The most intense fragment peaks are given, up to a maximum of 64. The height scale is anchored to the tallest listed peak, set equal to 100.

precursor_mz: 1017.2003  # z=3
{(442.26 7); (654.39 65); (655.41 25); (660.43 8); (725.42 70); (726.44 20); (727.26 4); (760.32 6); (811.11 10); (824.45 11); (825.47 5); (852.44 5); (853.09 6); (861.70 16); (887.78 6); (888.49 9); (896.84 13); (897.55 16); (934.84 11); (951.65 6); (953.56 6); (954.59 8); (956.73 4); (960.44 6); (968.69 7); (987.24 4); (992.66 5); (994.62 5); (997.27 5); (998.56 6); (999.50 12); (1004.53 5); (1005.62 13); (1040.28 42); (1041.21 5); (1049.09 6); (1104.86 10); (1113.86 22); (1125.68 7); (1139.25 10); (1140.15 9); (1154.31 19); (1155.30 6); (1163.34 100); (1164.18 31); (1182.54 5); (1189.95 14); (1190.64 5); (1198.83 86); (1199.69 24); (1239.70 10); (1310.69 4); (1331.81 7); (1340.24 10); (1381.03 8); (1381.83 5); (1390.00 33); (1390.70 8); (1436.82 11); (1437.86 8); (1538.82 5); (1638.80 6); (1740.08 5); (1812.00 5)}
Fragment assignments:
y4	442.26
y6	654.39
y6 13C	655.41
y7	725.42
y7 13C	726.44
y8	824.45
y8 13C	825.47
b14-H2O++	861.70
b16++	934.84
y9	953.56
b7	992.66
b18-H2O++	1004.53
b19-H2O++	1040.28
b19++	1049.09
b20-H2O++	1104.86
b20++	1113.86
y11	1125.68
b21-H2O++	1154.31
b21++	1163.34
y12	1182.54
b22-H2O++	1189.95
b9-H2O	1190.64
b22++	1198.83
y13	1239.70
y14	1310.69
b25++	1340.24
b26++	1390.00
b11	1436.82
b11 13C	1437.86
b13	1638.80
b14	1740.08
Potential peptides:
  (tmtpro)-AVALGFEDTEVTTTAGGTAEVAPDAVPR: probable, 90%
Modified residues: a TMTpro tag on the N-terminus; Chemical formula: C126[13C]7H214N32[15N]2O47; Precursor mass error: +7.0 ppm; Share of listed intensity explained: 70%; From protein: Adenylate cyclase type 6 (ADCY6, O43306); Precursor neutral mass: 3048.579 Da

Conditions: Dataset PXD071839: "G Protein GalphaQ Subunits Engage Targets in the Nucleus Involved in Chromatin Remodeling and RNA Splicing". Material from Homo sapiens was analysed. Conditions of this sample: strain: HEK293A; material: cells; extract: streptavidin pulldown of biotinylated proteins; multiplexed conditions: Galphaq(Q209L)-TurboID, Galphaq(wild type)-TurboID, TurboID-CaaX control. Digestion of the proteins employed trypsin. The fragmentation method was CID, and the measurements were made on Orbitrap Fusion. MS2 resolution: low (0.5 m/z tolerance).